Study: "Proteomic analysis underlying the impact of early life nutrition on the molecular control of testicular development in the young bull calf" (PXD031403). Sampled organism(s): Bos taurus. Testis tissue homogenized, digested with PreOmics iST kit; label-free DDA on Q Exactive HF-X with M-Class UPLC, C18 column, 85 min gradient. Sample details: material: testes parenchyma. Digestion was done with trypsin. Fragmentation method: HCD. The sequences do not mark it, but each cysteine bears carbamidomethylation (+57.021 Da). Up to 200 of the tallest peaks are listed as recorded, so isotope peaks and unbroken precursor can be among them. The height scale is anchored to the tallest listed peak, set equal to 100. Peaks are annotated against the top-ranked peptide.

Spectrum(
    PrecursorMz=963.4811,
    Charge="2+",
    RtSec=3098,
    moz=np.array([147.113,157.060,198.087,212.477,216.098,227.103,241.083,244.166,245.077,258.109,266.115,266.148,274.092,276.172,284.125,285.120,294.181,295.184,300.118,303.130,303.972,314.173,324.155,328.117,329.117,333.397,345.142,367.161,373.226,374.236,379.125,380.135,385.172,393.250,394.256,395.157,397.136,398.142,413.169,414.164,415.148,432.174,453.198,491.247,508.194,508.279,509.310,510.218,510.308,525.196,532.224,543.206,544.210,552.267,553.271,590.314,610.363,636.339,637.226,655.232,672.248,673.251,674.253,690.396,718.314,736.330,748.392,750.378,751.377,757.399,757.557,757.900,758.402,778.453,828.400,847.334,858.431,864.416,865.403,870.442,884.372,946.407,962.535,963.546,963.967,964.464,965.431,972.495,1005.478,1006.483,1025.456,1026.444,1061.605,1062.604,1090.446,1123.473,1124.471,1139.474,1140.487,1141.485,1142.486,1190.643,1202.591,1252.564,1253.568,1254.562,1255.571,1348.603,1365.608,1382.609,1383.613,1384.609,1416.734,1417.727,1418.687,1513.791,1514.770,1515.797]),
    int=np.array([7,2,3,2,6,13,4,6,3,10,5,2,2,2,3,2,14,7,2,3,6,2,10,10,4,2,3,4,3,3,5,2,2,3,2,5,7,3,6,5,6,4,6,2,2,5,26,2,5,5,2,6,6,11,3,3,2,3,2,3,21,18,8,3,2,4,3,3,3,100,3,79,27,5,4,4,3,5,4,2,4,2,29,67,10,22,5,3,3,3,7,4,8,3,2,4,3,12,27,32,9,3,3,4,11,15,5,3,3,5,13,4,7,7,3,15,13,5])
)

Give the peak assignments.
y1 at 147.11, y2 at 244.17, b3-H2O at 266.12, int PPA at 266.15, b3 at 284.13, int PEP at 324.16, a4 at 385.17, b4-H2O at 395.16, b4 at 413.17, int EPPE at 453.20, y5 at 509.31, b5 at 510.22, int PPEEV at 552.27, int PPEEV M+1 at 553.27, y6 at 610.36, b7-H2O at 718.31, y15-H2O²⁺ at 748.39, y15²⁺ at 757.40, y15²⁺ M+1 at 757.90, y15²⁺ M+2 at 758.40, y8 at 778.45, b8-H2O at 847.33, y17²⁺ at 870.44, b9-H2O at 946.41, y11 at 1061.61, y11 M+1 at 1062.60, y12 at 1190.64, y14 at 1416.73, y14 M+1 at 1417.73, y15 at 1513.79

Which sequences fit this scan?
EGPEPPEEVPSPATPPAPK
Posterior probability: 0.99

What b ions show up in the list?
b3, b4 and b5.

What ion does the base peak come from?
m/z 757.399 is assigned as y15²⁺, that is, the last 15 residues (PPEEVPSPATPPAPK), charge 2+.

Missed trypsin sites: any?
None were missed.